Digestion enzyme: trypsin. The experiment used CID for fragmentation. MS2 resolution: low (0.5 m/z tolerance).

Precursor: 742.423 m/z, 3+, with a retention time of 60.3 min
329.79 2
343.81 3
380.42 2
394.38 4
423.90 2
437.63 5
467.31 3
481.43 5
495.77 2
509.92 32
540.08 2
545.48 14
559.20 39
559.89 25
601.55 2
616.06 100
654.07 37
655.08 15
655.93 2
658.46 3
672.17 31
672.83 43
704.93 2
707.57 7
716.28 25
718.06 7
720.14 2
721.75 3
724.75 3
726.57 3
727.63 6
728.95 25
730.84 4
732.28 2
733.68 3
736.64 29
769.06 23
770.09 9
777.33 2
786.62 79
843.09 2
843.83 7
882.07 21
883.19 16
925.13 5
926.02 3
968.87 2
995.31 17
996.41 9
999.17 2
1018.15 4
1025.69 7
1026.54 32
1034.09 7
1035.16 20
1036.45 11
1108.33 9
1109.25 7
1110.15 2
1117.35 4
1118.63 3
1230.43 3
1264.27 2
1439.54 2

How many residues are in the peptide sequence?
It has 16 residues.

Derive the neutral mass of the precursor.
2224.247 Da, which is the difference m/z − 1.00728 multiplied by 3.

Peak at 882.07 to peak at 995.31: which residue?
The gap equals 113.24 and corresponds to leucine or isoleucine (L/I), which has a residue mass of 113.08.

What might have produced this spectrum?
[+229.1629]-K[+229.1629]VTSSGVLLLDNYSDR, 99%

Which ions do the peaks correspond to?
* 343.81 = b2^2+
* 437.63 = b4^2+
* 509.92 = b6^2+
* 540.08 = y4
* 559.20 = a1
* 616.06 = b8^2+
* 654.07 = y5
* 655.08 = y5 iso1
* 672.83 = b9^2+
* 728.95 = b10^2+
* 736.64 = precursor-H2O^3+
* 769.06 = y6
* 770.09 = y6 iso1
* 786.62 = b11^2+
* 843.83 = b12^2+
* 882.07 = y7
* 925.13 = b13^2+
* 968.87 = b14^2+
* 995.31 = y8
* 996.41 = y8 iso1
* 1026.54 = b15^2+
* 1108.33 = y9
* 1109.25 = y9 iso1

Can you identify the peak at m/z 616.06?
Peak at m/z 616.06, assigned b8^2+: the first 8 residues (KVTSSGVL), charge 2+.

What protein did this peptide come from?
3',5'-cyclic-AMP phosphodiesterase 4D (Pde4d, Q01063), residues 532 to 547; the same sequence is also encoded elsewhere (other genes: 1).

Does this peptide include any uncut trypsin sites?
The count is 1, after K1.

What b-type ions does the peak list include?
b2, b4, b6, b8, b9, b10, b11, b12, b13, b14 and b15.